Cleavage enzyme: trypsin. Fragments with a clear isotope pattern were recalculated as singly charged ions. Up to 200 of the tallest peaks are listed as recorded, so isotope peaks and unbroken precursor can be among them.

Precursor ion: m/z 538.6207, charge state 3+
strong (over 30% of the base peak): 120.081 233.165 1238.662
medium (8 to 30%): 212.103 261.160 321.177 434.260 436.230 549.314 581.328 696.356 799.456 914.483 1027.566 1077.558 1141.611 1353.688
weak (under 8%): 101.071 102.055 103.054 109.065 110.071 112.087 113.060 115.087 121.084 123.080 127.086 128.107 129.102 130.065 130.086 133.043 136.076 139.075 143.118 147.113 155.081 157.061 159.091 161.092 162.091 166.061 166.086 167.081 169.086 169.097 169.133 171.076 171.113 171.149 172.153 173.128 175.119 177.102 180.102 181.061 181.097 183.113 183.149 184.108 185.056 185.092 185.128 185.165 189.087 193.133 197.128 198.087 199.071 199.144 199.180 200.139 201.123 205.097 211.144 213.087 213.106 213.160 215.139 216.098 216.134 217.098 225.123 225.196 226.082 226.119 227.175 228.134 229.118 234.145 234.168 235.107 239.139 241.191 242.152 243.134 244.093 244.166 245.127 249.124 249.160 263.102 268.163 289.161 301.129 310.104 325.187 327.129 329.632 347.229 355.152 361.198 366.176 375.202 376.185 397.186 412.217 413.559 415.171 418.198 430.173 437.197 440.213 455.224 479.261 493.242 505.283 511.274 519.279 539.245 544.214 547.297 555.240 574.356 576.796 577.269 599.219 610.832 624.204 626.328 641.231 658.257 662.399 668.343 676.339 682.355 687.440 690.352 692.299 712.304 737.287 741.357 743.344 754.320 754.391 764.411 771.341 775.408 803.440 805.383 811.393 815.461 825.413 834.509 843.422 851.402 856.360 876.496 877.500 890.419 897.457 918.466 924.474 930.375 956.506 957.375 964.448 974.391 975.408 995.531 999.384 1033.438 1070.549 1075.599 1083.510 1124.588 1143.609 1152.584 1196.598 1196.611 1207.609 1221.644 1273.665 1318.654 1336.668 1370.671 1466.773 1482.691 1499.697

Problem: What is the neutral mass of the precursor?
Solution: Result 1612.840 Da; calc: (m/z − 1.00728) × 3.

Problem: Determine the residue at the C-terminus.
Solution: R = arginine.

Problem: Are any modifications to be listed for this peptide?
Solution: No.

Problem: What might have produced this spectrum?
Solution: FIDPNIDHLIFNR
Conf.: 99%
Not ruled out: none

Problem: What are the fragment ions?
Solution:
110.07,immonium H
112.09,immonium R-NH3
120.08,immonium F
121.08,immonium F M+1
175.12,y1
184.11,int PN-CO
185.09,int DP-CO
199.18,int LI-CO
200.14,int NI-CO
201.12,int ID-CO
212.10,int PN
213.09,int DP
213.11,int PN M+1
227.18,int LI
228.13,int NI
229.12,int ID
233.17,a2
234.17,a2 M+1
261.16,b2
289.16,y2
325.19,int PNI
327.13,int DPN
366.18,int IDH
375.20,int IFN
376.19,b3
413.56,y10(3+)
436.23,y3
440.21,int IDPN
455.22,b4-H2O
479.26,int IDHL
505.28,y8-H2O(2+)
549.31,y4
577.27,int PNIDH
610.83,y10-H2O(2+)
662.40,y5
668.34,y11-H2O(2+)
682.36,b6-H2O
690.35,int PNIDHL
799.46,y6
897.46,y7-NH3
914.48,y7
1027.57,y8
1124.59,y9-NH3
1141.61,y9
1221.64,y10-NH3
1238.66,y10
1336.67,y11-NH3
1353.69,y11
1466.77,y12